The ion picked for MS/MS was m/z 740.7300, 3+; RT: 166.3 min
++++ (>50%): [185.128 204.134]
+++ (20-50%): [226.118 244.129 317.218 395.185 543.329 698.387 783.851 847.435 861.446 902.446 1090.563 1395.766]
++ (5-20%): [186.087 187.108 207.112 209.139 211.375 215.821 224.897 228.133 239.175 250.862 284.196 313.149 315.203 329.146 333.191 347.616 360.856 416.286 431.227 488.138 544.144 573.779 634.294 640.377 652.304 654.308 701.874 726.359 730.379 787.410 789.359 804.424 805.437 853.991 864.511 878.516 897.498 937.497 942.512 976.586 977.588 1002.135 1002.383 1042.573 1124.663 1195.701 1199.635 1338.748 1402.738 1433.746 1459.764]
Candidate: IAVSGVSFGPSLYHM[+15.9949]LEVLGK (99%)
Elemental formula: C102H162N24O29S
Matched intensity: 41%
Bonds covered: 9 of 20
Species: Chlorobaculum tepidum
Precursor neutral mass: 2219.168 Da
Order not fixed by the main ion series: I1-A2, S4-V6, S7-F8, P10-Y13, H14-E17, G20-K21
Peak assignments:
- b2, 185.128
- y2, 204.134
- y15 2+, 847.435
- y3, 317.218
- int VSG, 244.129
- y13-CH4SO 2+, 698.387
- y13-CH4SO, 1395.766
- int VSG-H2O, 226.118
- y4, 416.286
- y2-NH3, 187.108
- y13 2+, 730.379
- y12, 1402.738
- y13, 1459.764
- y8, 942.512
- y12 2+, 701.874
- b3, 284.196
- y12-CH4SO, 1338.748

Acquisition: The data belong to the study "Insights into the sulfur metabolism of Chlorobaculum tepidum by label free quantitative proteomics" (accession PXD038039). organism=Chlorobaculum tepidum TLS. Sample conditions: material: whole cell lysate; time: 20 hours post incubation. The protease here was trypsin. Note that fragmentation was by HCD.